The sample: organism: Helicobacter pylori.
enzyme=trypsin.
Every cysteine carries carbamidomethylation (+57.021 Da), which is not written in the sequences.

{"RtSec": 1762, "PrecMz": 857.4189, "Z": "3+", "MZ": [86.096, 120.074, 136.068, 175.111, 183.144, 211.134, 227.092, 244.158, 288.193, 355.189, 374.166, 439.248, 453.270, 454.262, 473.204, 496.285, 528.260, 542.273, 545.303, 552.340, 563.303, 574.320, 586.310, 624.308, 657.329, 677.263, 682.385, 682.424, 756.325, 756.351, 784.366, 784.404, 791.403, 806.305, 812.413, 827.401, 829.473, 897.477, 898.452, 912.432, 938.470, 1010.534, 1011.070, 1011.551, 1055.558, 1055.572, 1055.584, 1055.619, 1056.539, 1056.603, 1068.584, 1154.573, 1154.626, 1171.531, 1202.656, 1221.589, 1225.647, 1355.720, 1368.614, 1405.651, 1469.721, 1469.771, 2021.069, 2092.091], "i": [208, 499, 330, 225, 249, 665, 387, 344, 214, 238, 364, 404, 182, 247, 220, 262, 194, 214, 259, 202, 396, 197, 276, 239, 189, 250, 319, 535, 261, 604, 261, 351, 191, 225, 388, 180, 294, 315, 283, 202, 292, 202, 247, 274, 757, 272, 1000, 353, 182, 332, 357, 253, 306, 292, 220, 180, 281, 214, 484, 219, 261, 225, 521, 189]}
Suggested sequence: unidentified